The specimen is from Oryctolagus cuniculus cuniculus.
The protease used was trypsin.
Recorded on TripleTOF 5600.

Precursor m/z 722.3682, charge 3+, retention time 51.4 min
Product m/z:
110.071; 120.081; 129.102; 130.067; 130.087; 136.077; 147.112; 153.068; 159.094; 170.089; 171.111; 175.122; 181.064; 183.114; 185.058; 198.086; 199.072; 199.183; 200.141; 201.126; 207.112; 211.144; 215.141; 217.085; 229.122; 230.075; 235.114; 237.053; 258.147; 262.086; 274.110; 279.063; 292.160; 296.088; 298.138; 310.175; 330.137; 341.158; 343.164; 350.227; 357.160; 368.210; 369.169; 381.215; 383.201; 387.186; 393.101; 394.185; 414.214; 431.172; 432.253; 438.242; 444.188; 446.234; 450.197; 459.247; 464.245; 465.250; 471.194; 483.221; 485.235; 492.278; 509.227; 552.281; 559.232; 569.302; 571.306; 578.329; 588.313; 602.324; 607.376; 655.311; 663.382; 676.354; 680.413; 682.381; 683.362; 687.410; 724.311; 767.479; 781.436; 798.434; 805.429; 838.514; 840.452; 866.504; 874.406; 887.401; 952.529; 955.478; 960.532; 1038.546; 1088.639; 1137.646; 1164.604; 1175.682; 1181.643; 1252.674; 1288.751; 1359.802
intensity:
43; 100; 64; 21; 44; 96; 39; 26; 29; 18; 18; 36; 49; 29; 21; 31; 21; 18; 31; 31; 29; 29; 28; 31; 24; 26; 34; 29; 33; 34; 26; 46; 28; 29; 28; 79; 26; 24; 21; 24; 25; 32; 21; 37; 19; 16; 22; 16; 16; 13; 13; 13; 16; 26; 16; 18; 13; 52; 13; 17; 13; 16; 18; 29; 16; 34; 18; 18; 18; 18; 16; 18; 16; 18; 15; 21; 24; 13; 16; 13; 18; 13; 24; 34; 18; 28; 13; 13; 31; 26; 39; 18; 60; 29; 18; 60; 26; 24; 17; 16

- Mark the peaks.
  147.112	y1+
310.175	y2+
381.215	y3+
607.376	y5+
1088.639	y9+
1175.682	y10+
1288.751	y11+
1359.802	y12+
680.413	y12++
781.436	y14++
262.086	b2+
129.102	y1-H2O+
130.087	y1-NH3+
198.086	b2-CH4SO+
136.077	imm Y

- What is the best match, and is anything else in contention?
  NM[Oxidation]DNLDSALSPLRDLLAYK - high, 99%

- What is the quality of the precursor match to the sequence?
  The mass error is -0.3 ppm, as the calculated m/z is 722.3684.

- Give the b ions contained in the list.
  b2.

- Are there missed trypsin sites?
  Uncut after R13; total 1.

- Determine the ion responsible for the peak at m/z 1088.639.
  The peak at m/z 1088.639 is assigned to y9+, which represents the last 9 residues (PLRDLLAYK), charge 1+.